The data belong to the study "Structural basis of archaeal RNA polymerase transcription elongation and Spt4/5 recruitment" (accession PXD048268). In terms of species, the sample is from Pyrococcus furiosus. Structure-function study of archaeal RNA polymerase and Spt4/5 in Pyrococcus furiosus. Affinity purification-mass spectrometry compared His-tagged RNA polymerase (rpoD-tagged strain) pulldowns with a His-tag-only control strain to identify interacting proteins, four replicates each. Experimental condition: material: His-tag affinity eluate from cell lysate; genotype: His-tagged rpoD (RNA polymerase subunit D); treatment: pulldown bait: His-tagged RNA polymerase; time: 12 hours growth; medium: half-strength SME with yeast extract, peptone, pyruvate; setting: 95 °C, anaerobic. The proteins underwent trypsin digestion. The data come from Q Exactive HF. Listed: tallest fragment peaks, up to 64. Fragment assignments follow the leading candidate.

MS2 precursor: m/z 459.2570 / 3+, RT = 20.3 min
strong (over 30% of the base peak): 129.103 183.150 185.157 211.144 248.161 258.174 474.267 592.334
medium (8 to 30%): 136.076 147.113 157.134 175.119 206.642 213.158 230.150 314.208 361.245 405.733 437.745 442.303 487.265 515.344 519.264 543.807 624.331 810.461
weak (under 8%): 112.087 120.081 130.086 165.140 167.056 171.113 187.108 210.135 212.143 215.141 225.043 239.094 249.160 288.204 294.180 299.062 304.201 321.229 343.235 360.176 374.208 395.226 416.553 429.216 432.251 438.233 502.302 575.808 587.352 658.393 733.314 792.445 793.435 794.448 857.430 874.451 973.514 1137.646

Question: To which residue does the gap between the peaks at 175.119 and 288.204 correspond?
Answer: A gap of 113.085 fits leucine or isoleucine (L/I), residue mass 113.084.

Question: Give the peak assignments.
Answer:
175.12 y1
288.20 y2
515.34 y4
258.17 y4^2+
874.45 y7
519.26 y8^2+
575.81 y9^2+
624.33 y10^2+
502.30 b4
810.46 y7-64
857.43 y7-17
429.22 y7-17^2+
487.27 y8-64^2+
543.81 y9-64^2+
592.33 y10-64^2+
321.23 b3-18
1137.65 b10-64
112.09 Imm-R-17
136.08 Imm-Y

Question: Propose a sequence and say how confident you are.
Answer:
1. KPLYPM[+15.9949]DARIR (99%)

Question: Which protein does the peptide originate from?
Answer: DNA-directed RNA polymerase subunit beta (PF1564, Q8U0M3), residues 82 to 92.

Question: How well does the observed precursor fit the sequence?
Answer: That is an error of +3.6 ppm, since the calculated m/z is 459.2553.

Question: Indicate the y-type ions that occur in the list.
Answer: y1, y2, y4, y7, y8, y9 and y10.

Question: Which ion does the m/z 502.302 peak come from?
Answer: For m/z 502.302, the assignment is b4: the first 4 residues (KPLY), charge 1+.